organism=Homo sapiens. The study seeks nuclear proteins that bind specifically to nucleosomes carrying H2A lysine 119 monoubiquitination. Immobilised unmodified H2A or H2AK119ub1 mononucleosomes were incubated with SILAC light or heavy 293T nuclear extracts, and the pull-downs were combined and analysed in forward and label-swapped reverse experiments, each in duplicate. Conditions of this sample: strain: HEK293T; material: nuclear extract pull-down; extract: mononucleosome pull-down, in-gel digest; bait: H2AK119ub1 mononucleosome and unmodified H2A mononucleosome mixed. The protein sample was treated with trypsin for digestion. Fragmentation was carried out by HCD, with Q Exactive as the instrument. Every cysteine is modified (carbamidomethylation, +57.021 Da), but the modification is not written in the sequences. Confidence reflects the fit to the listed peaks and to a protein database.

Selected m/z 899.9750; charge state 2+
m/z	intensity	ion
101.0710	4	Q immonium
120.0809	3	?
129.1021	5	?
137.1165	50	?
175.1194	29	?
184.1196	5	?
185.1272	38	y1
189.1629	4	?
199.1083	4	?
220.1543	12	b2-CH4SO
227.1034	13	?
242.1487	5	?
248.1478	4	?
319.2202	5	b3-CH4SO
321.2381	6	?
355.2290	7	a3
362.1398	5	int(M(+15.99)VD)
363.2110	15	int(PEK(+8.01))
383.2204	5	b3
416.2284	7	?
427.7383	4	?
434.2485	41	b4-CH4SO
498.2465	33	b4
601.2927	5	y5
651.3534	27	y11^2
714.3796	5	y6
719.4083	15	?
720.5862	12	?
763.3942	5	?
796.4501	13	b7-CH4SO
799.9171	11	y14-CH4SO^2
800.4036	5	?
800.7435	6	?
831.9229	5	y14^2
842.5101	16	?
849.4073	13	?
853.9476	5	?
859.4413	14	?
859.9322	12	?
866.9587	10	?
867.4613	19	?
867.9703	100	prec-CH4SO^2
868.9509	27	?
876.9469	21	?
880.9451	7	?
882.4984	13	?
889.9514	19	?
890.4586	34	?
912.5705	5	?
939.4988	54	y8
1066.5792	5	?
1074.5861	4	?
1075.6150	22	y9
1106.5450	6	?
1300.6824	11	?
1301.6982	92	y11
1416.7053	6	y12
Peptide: K(+8.01)M(+15.99)VDPEK(+8.01)PQLGMIDR(+10.01) (confidence 99%)
Modifications: a heavy SILAC label on K1, oxidation on M2, a heavy SILAC label on K7 and a heavy SILAC label on R15
Formula: C57[13C]18H129N13[15N]8O24S2
Explained intensity: 55%
Cleavages seen: 8 of 14
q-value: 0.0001
Protein: Poly [ADP-ribose] polymerase 1 (PARP1, P09874)
Position in protein: 142-156
Species: Homo sapiens
Observed mass: 1797.935 Da
Residues the ladder does not order: M2-V3, P5-E6, P8-Q9, G11-D14